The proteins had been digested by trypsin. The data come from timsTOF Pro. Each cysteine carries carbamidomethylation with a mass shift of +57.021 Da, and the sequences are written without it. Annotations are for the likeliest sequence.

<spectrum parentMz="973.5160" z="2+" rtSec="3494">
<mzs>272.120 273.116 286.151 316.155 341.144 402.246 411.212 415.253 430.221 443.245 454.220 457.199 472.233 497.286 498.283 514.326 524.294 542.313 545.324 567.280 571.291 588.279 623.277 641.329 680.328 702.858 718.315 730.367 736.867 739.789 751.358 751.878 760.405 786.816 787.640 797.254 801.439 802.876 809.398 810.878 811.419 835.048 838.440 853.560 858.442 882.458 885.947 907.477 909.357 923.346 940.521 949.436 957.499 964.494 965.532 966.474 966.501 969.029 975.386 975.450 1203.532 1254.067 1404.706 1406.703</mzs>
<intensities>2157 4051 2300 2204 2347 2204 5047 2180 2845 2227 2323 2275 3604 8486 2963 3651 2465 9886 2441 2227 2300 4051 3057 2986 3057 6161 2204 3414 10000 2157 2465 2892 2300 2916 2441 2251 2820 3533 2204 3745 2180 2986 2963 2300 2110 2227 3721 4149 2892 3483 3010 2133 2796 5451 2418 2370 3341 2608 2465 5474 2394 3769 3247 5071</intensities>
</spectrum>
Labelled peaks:
| m/z | ion |
|---|---|
| 838.440 | y(7) |
| 966.501 | y(8) +Q |
| 1404.706 | y(12) |
| 702.858 | y(12)++ |
| 542.313 | b(5) |
| 907.477 | b(16)++ |
| 858.442 | y(15)-H2O++ |
| 411.212 | b(4)-H2O |
| 524.294 | b(5)-H2O |
| 964.494 | precursor-H2O++ |
Proposed peptide: LVTDLPNVQQEIVNIHN
Estimated confidence: 30%